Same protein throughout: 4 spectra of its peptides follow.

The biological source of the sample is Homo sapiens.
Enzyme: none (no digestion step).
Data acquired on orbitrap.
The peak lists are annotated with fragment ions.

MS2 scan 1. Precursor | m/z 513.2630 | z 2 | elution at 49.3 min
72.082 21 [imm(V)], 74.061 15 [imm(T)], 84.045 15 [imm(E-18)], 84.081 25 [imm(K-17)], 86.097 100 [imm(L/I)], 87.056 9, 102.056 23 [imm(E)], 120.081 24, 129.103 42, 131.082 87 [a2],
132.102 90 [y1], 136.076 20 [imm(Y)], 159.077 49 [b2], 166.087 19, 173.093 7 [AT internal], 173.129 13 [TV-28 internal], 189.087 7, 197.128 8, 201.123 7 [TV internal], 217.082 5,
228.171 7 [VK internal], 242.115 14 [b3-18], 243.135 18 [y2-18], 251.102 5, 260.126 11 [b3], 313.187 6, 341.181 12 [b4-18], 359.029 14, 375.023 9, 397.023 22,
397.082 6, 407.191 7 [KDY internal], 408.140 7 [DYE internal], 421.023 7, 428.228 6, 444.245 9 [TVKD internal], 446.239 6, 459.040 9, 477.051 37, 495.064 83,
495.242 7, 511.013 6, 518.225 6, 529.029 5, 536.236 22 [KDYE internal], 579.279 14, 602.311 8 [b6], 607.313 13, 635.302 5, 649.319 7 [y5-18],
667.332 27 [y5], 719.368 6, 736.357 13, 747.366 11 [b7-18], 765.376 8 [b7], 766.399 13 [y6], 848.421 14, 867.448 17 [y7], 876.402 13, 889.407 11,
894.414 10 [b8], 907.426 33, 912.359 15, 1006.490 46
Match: SATVKDYEL
Probability correct: 0.99

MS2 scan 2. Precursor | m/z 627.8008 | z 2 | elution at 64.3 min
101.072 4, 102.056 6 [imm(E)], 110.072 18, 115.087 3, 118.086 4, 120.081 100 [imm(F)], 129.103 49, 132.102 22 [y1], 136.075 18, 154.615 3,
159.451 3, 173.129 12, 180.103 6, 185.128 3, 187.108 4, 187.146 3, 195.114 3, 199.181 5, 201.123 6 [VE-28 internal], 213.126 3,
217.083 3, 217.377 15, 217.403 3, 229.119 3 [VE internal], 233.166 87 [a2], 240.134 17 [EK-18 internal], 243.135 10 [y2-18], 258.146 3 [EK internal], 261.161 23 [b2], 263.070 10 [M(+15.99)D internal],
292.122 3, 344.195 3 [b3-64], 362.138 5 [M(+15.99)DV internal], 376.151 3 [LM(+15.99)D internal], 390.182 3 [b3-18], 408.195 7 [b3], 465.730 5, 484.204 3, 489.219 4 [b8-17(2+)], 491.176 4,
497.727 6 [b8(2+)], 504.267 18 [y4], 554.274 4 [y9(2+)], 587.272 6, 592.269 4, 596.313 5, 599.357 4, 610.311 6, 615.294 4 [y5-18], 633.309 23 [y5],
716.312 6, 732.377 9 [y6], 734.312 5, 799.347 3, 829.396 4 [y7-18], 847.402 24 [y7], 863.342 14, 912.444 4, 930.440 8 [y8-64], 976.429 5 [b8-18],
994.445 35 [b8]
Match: FLM(+15.99)DVEKDEL
Probability correct: 0.99

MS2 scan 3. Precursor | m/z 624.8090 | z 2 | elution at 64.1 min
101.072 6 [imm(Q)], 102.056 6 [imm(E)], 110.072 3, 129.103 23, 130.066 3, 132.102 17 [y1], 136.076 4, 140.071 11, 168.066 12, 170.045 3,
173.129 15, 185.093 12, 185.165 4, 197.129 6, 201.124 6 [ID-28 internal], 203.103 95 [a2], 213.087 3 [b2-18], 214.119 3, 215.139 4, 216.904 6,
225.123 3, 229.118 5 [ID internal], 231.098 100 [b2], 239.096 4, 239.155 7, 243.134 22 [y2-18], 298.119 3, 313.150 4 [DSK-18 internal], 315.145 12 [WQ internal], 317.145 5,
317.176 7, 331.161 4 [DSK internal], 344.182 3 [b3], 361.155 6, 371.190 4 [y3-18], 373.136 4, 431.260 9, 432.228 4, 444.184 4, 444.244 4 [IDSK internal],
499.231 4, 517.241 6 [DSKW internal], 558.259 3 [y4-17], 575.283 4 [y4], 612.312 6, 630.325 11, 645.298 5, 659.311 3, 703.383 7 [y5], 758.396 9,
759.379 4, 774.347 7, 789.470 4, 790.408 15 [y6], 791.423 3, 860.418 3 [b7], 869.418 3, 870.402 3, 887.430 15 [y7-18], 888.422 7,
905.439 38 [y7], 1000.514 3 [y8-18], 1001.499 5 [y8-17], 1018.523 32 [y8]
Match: TEIDSKWQEL
Probability correct: 0.99

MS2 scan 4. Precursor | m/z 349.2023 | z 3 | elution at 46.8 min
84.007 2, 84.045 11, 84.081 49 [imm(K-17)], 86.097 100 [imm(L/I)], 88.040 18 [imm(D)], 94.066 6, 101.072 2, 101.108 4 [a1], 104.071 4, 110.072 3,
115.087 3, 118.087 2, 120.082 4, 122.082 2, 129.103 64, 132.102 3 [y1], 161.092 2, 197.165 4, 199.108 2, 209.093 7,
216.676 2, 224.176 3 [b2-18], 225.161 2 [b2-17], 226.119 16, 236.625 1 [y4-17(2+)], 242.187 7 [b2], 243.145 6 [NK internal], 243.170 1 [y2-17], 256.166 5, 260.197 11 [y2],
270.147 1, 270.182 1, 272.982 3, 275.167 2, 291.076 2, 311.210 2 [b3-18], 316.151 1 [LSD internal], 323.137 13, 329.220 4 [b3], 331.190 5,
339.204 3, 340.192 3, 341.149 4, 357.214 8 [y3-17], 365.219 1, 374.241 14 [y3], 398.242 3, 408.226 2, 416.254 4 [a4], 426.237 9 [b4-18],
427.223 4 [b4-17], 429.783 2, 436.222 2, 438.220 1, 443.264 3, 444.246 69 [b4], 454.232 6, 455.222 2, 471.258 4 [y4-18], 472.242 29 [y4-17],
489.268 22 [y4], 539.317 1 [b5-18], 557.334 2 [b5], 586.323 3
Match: KLSDLDNKL
Probability correct: 0.99

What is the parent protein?
Dystonin (DST, Q03001).